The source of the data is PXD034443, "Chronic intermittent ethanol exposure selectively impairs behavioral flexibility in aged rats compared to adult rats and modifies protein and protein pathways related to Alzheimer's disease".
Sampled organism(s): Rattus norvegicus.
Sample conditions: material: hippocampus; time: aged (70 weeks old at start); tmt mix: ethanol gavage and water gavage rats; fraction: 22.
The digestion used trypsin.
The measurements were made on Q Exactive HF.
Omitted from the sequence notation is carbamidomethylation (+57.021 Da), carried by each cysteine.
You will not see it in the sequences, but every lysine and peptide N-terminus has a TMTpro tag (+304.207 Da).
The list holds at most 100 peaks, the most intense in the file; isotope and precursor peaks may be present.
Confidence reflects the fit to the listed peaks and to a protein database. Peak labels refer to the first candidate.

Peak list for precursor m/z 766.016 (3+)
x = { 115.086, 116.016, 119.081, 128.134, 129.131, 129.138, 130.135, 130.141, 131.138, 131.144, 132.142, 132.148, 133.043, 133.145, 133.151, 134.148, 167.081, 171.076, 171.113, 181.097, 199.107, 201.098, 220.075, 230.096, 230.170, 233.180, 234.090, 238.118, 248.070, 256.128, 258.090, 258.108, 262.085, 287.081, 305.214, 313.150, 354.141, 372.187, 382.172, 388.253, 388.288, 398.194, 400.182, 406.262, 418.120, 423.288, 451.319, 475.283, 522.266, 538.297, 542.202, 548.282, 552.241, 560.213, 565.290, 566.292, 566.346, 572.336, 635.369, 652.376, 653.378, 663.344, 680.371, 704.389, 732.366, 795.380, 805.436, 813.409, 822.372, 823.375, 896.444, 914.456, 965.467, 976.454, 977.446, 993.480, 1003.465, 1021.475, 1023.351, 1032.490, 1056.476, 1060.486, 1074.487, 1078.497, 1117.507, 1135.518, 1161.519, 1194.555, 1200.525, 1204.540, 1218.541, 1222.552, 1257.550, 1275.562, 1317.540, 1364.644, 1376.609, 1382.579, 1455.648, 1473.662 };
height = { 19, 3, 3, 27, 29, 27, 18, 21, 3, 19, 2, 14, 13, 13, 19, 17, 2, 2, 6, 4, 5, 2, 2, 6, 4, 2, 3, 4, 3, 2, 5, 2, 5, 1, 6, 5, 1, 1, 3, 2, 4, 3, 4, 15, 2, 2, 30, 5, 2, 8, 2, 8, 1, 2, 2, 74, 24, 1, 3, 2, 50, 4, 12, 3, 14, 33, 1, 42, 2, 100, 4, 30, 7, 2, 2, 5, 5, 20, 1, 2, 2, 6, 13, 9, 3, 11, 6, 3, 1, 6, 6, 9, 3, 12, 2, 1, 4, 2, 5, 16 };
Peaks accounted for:
* 128.13 = tag reporter
* 129.13 = tag reporter
* 129.14 = tag reporter
* 130.14 = tag reporter
* 130.14 = tag reporter
* 131.14 = tag reporter
* 131.14 = tag reporter
* 132.14 = tag reporter
* 132.15 = tag reporter
* 133.04 = imm C(cam)
* 133.15 = tag reporter
* 133.15 = tag reporter
* 134.15 = tag reporter
* 171.11 = internal PT-CO
* 181.10 = internal PT-H2O
* 199.11 = internal PT
* 220.08 = internal SC-CO
* 230.10 = internal CP-CO
* 234.09 = internal CT-CO
* 238.12 = internal PTG-H2O
* 248.07 = internal SC
* 256.13 = internal PTG
* 258.09 = internal CP
* 262.09 = internal CT
* 305.21 = tag ion
* 313.15 = internal PTGG
* 400.18 = internal PTGGS
* 406.26 = b(1)
* 418.12 = internal CPC
* 451.32 = y(1)
* 538.30 = a(2)
* 548.28 = b(2)-H2O
* 560.21 = internal PTGGSC
* 566.29 = b(2)
* 566.35 = y(2)
* 635.37 = y(3)-H2O
* 653.38 = y(3)
* 663.34 = b(3)
* 795.38 = a(4)
* 813.41 = y(4)
* 823.38 = b(4)
* 896.44 = y(5)-H2O
* 914.46 = y(5)
* 993.48 = a(6)
* 1003.47 = b(6)-H2O
* 1021.48 = b(6)
* 1056.48 = y(6)-H2O
* 1060.49 = b(7)-H2O
* 1074.49 = y(6)
* 1078.50 = b(7)
* 1117.51 = b(8)-H2O
* 1135.52 = b(8)
* 1161.52 = y(7)
* 1194.56 = a(9)
* 1200.53 = y(8)-H2O
* 1204.54 = b(9)-H2O
* 1218.54 = y(8)
* 1222.55 = b(9)
* 1257.55 = y(9)-H2O
* 1275.56 = y(9)
* 1376.61 = y(10)
* 1382.58 = b(10)
* 1455.65 = y(11)-H2O
* 1473.66 = y(11)
Best candidate: TCPCPTGGSCTCSDK [confident]
PTMs: only the fixed ones | Elemental formula: C78[13C]14H152N22[15N]4O33S4 | Bond coverage: 14 of 14 | Species: Rattus norvegicus | Precursor neutral mass: 2295.026 Da | Specificity: one end was not made by the enzyme